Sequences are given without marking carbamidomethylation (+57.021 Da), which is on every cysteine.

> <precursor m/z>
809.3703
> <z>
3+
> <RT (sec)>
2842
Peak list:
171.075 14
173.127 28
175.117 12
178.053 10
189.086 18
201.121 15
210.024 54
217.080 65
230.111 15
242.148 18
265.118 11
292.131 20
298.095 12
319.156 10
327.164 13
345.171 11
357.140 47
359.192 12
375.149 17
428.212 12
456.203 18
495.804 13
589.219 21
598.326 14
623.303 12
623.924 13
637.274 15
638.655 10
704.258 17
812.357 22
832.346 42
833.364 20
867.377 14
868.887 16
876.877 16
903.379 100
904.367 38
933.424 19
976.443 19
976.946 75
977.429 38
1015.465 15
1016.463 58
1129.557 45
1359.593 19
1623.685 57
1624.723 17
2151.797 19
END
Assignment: TDTGVSLQ[Deamidated]TYDDLLAKDCHCI [0.55]; TDTGVSLQTYDDLLAKDCHCI picked at isotope +1 [0.45]
Deamidation and a 13C precursor both add about 1 Da.
Source protein: Growth/differentiation factor 15 (GDF15, Q99988); Taxon: Homo sapiens; Precursor neutral mass: 2425.089 Da
Peak assignments, taking the likeliest candidate: y7 at 903.379, y16++ at 976.946, b2 at 217.080, y8 at 1016.463, y13 at 1623.685, b4-H2O at 357.140, y9 at 1129.557, y6 at 832.346, SL-CO internal at 173.127, y13++ at 812.357, y4 at 589.219, y2 at 292.131, y11 at 1359.593, y15++ at 933.424, a2 at 189.086, b5-H2O at 456.203, b4 at 375.149, y5 at 704.258, y14++ at 876.877, SL internal at 201.121, CH internal at 298.095, TY internal at 265.118

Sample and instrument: Origin (species): Homo sapiens. Sample details: material: urine; time: within 72 hours of birth; extract: MStern Blotting tryptic digest. The sample was digested using trypsin. Fragmentation was carried out by HCD, with Q Exactive as the instrument.